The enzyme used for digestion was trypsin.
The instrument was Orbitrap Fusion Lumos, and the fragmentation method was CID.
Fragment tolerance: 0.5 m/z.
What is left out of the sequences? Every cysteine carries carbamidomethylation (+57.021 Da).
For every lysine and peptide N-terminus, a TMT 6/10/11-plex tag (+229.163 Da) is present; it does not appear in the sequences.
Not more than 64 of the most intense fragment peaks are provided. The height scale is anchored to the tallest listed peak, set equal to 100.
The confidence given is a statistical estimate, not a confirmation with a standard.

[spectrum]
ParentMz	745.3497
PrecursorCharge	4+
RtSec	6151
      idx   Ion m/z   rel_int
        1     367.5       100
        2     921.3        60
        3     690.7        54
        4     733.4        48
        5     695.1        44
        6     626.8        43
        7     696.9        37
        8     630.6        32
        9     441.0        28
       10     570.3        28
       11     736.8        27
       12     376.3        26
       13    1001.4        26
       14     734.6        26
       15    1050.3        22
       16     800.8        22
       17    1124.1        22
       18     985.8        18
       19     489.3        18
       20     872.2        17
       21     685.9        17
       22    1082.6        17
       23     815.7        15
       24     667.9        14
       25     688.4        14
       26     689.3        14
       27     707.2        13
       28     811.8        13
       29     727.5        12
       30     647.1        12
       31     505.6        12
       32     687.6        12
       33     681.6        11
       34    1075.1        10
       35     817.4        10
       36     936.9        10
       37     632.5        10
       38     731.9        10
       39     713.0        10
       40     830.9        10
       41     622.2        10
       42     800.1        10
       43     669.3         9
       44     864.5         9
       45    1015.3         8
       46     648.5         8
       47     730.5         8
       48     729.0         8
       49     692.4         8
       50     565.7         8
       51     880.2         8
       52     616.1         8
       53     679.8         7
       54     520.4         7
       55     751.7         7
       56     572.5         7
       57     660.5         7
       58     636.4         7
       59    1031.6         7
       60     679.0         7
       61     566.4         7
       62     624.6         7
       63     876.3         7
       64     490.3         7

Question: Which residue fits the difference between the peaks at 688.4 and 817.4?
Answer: Gap 129.0: glutamate (E), residue mass 129.0.

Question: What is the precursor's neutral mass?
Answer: The m/z less the proton mass (1.00728), all multiplied by 4, is 2977.370 Da.

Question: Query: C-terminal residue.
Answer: K (lysine).

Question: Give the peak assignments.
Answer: 376.3 y1+ +K, 489.3 y2+ +L, 636.4 y3+ +M[Oxidation], 733.4 y4+ +P, 367.5 y4++, 441.0 y5++ +F, 626.8 y8++ +LEE, 690.7 y9++ +Q, 811.8 y11++ +EL, 876.3 y12++ +E, 688.4 b4+, 817.4 b5+ +E, 864.5 b12++, 921.3 b13++ +L, 1050.3 b15++ +EE, 695.1 b10-H3PO4++, 751.7 b11-H3PO4++, 815.7 b12-H3PO4++, 872.2 b13-H3PO4++, 660.5 a4+, 490.3 y2+ 13C, 734.6 y4+ 13C

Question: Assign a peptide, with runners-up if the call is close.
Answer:
- ELSEES[Phospho]EDEELQLEEFPM[Oxidation]LK	95%

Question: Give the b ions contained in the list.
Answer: b4, b5, b12, b13 and b15.

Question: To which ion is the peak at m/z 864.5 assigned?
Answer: m/z 864.5, ion b12++, the first 12 residues (ELSEESEDEELQ), charge 2+.

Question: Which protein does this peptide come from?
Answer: DnaJ homolog subfamily C member 2 (DNAJC2, Q99543), residues 58 to 77.

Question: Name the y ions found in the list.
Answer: y1, y2, y3, y4, y5, y8, y9, y11 and y12.